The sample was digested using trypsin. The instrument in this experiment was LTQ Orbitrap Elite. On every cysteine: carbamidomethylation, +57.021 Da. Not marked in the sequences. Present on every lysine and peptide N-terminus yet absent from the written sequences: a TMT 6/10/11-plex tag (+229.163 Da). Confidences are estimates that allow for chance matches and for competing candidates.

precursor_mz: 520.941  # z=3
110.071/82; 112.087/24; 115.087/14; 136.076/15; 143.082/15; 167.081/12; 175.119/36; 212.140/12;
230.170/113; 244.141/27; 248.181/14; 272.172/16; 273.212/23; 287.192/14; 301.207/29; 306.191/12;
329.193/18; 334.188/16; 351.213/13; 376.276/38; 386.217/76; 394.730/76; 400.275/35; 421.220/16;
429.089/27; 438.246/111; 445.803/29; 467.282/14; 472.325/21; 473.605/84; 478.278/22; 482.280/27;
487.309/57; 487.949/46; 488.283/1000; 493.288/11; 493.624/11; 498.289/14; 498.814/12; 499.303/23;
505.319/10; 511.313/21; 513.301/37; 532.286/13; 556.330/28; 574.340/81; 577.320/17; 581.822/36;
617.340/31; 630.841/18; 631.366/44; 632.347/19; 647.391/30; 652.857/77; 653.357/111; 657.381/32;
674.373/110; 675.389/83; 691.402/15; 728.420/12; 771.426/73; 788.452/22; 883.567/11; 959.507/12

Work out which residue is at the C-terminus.
R (arginine).

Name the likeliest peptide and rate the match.
AVSSTPPRPPS[Phospho]R
Posterior probability: 0.99

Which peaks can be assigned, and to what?
175.119  y1
301.207  b1
400.275  b2
487.309  b3
574.340  b4
675.389  b5
513.301  b8^2
244.141  y2-H3PO4
438.246  y4-H3PO4
691.402  y6-H3PO4
788.452  y7-H3PO4
394.730  y7-H3PO4^2
532.286  y10-H3PO4^2
581.822  y11-H3PO4^2
556.330  b4-H2O
657.381  b5-H2O
273.212  a1
647.391  a5
488.283  p-H3PO4^3
351.213  int(PPR)
112.087  imm(R-NH3)
230.170  cleaved tag

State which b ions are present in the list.
b1, b2, b3, b4, b5 and b8.

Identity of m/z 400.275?
m/z 400.275 = b2; the first 2 residues (AV), charge 1+.

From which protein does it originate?
Dual E2 ubiquitin-conjugating enzyme/E3 ubiquitin-protein ligase BIRC6 (Birc6, A0A0G2JZ53), residues 4017 to 4028.

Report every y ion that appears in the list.
y1.